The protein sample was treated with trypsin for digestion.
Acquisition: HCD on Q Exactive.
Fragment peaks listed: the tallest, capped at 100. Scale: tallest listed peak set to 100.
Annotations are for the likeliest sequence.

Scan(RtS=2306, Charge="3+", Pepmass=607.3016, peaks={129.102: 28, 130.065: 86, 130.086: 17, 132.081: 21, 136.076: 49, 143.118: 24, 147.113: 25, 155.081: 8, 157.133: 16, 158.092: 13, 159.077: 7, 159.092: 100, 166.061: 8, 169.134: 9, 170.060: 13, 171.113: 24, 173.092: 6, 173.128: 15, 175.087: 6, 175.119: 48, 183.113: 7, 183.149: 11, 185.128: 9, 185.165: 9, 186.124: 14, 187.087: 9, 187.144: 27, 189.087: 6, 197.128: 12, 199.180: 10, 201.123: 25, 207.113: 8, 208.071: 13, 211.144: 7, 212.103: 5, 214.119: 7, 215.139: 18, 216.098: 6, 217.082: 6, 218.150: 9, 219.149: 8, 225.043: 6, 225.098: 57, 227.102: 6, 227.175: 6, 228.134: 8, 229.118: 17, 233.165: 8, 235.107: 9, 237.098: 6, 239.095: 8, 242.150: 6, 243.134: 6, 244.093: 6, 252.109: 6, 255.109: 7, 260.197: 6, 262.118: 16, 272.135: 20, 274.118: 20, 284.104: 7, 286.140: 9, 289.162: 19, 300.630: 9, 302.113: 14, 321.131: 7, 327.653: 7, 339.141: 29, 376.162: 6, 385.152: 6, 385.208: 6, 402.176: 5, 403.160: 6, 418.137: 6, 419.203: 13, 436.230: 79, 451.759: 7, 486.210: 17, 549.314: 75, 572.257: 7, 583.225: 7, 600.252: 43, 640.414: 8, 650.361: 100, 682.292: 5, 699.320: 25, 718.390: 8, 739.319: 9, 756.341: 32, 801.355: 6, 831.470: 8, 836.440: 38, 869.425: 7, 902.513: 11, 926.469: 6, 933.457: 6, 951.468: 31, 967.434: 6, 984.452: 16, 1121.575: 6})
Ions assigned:
mz,ion
175.119,y_1
289.162,y_2
436.230,y_3
549.314,y_4
650.361,y_5
836.440,y_6
951.468,y_7
1121.575,y_9
225.098,b_2
339.141,b_3
486.210,b_4
600.252,b_5
300.630,b_5++
699.320,b_6
756.341,b_7
869.425,b_8
984.452,b_9
158.092,y_1-NH3
272.135,y_2-NH3
419.203,y_3-NH3
933.457,y_7-H2O
321.131,b_3-H2O
583.225,b_5-NH3
682.292,b_6-NH3
739.319,b_7-NH3
967.434,b_9-NH3
572.257,a_5
143.118,internal GL-CO
171.113,internal GL
186.124,internal NV-CO
187.144,internal TL-CO
197.128,internal TL-H2O
201.123,internal LD-CO
214.119,internal NV
215.139,internal TL
229.118,internal LD
252.109,internal HN
262.118,internal NF
274.118,internal DW-CO
286.140,internal GLD
302.113,internal DW
376.162,internal NFN
385.152,internal DWT-H2O
385.208,internal VGLD
403.160,internal DWT
159.092,immonium W
Peptide: SHNFNVGLDWTLFNR
Certainty: very high
Precursor mass error: +1.5 ppm
Residues whose order the peaks leave open: S1-H2